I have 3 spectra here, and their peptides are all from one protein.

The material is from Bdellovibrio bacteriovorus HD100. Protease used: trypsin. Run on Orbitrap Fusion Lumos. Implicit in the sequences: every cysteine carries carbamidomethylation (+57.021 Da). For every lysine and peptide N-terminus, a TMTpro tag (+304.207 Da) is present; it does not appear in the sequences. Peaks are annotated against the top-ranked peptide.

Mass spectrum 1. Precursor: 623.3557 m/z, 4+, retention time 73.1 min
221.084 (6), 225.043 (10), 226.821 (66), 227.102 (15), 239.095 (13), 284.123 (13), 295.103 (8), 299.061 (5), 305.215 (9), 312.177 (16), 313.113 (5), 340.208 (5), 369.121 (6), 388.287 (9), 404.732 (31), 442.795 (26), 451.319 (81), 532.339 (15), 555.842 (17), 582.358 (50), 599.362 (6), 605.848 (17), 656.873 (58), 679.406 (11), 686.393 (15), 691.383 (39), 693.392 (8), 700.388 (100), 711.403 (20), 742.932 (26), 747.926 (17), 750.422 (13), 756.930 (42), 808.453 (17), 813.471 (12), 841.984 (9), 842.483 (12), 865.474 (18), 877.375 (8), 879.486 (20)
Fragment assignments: 451.32: y1, 582.36: y2, 711.40: y3, 808.45: y4, 404.73: y4^2, 865.47: y5, 442.80: b2^2, 555.84: b4^2, 599.36: b5^2, 656.87: b6^2, 700.39: b7^2, 756.93: b8^2, 813.47: b9^2, 841.98: b10^2, 693.39: y3-H2O, 691.38: b7-H2O^2, 747.93: b8-H2O^2, 227.10: internal-PE, 284.12: internal-GPE, 305.22: intact tag, 842.48: b10^2 13C
Assignment: KFPESDSILGPEMK
P(correct): 0.99

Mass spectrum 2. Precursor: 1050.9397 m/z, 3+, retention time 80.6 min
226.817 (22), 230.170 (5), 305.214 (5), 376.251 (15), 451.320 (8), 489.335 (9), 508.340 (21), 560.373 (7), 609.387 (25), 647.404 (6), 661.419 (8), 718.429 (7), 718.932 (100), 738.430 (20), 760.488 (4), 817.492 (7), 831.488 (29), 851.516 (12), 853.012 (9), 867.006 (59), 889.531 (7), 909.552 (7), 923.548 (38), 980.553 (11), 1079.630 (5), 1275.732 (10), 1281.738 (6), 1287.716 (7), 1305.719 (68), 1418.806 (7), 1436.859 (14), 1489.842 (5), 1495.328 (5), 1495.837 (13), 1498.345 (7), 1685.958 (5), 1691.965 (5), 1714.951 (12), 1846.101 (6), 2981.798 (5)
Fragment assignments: 451.32: y1, 508.34: y2, 609.39: y3, 738.43: y4, 851.52: y5, 980.55: y6, 1079.63: y7, 1305.72: y9, 1418.81: y10, 1489.84: y11, 1714.95: y13, 376.25: b1, 489.34: b2, 560.37: b3, 647.40: b4, 760.49: b5, 889.53: b6, 661.42: b7^2, 1436.86: b8, 718.93: b8^2, 831.49: b10^2, 867.01: b11^2, 1846.10: b12, 923.55: b12^2, 1287.72: y9-H2O, 305.21: intact tag
Assignment: ALASLEKDPQAIPEVELETGK
P(correct): 0.99

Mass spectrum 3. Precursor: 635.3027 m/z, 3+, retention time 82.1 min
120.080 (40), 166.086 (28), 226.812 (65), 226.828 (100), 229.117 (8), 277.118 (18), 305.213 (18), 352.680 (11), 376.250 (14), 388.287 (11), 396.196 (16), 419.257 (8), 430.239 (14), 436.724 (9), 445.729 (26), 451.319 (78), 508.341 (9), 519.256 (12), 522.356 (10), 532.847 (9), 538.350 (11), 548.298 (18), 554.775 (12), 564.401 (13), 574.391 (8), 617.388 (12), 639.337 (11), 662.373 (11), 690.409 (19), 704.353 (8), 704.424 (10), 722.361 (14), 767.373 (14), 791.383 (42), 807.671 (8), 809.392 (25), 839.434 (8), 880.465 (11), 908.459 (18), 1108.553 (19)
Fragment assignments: 166.09: y1, 419.26: b1, 548.30: b2, 722.36: b4, 809.39: b5, 908.46: b6, 1108.55: b8, 277.12: y2-H2O, 704.35: b4-H2O, 791.38: b5-H2O, 880.47: a6, 120.08: Imm-F, 305.21: intact tag
Assignment: NESSSVEALGAMEEF
P(correct): 0.99

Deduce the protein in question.
Carbamoyl-phosphate synthase (carB, Q6MPJ5).

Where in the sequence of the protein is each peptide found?
ALASLEKDPQAIPEVELETGK (397-417), KFPESDSILGPEMK (890-903), NESSSVEALGAMEEF (1050-1064).

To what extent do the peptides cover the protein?
They cover 50 of 1064 residues (5%).